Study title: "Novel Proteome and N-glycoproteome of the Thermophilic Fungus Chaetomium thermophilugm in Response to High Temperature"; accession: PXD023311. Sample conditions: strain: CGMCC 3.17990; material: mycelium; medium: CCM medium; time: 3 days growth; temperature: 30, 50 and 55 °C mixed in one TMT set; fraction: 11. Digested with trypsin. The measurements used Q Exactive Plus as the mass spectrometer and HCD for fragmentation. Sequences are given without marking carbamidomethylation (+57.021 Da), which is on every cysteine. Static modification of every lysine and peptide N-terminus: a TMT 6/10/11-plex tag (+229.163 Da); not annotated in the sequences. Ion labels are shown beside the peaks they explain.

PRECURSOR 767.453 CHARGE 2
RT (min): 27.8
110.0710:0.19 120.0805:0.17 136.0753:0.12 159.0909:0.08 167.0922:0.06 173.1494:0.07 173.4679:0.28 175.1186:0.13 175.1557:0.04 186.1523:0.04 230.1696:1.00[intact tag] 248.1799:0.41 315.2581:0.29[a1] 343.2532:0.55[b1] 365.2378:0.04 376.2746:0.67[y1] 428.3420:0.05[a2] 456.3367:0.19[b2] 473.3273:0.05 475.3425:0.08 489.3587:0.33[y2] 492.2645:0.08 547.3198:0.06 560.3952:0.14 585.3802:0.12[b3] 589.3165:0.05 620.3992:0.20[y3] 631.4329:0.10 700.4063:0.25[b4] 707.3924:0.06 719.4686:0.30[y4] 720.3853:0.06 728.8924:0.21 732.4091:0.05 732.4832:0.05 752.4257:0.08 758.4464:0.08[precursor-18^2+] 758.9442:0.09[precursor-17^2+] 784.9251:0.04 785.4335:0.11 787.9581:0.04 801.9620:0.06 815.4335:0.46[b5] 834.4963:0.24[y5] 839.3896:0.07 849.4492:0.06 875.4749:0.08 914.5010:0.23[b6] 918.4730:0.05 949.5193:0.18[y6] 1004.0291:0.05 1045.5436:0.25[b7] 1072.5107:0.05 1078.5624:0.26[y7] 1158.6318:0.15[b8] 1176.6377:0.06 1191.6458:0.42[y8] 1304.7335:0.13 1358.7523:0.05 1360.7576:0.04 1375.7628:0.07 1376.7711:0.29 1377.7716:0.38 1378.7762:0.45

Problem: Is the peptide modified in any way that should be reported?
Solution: None to report.

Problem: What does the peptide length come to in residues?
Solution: 9 residues long.

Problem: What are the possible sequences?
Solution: IIEDDVMLK
ID confidence: 99%

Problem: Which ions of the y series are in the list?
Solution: y1, y2, y3, y4, y5, y6, y7 and y8.

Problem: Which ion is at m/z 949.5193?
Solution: The peak at m/z 949.5193 is assigned to y6, which represents the last 6 residues (DDVMLK), charge 1+.